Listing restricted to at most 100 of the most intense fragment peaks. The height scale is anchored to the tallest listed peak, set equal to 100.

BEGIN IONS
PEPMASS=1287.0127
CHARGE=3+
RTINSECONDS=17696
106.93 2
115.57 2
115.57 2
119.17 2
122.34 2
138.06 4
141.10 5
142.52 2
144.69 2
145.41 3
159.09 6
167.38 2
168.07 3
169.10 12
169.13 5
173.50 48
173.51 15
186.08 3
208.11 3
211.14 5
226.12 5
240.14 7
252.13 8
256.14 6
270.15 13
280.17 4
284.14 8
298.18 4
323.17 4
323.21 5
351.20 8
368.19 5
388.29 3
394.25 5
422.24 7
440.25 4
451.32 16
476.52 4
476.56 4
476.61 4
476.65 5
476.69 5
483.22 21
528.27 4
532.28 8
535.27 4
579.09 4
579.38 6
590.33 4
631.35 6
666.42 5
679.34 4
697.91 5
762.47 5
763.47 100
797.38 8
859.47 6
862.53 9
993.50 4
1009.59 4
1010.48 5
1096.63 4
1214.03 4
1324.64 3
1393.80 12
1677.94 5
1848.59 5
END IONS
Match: VSGAPAAQDPVTETPGPVAPAPATPWPLSSFVPSQK(tmtpro) (0.90)
Modified residues: a TMTpro tag on K36; Chemical formula: C170[13C]7H273N41[15N]2O53; Error: -0.0 ppm; Matched intensity: 57%; Bond coverage: 11 of 35
Labelled peaks:
763.47  y4
483.22  internal-PAAQD
451.32  y1
270.15  internal-PAT
169.10  b2-H2O
1393.80  y10
862.53  y5
351.20  internal-PGPV
532.28  internal-PLSSF
252.13  internal-PGP
797.38  b9
422.24  internal-PGPVA
240.14  internal-APA
579.38  y2
631.35  internal-PLSSFV
159.09  Imm-W
368.19  internal-PAAQ
226.12  b3-H2O
666.42  y3
1096.63  y7
1009.59  y6
993.50  b11
528.27  internal-PVTET
298.18  internal-PVT
280.17  internal-PVT-H2O
1324.64  b14

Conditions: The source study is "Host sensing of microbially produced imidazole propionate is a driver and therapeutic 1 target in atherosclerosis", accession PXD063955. The sample material stems from Mus musculus. The proteins were cleaved with trypsin. The instrument was Orbitrap Fusion, and the fragmentation method was HCD.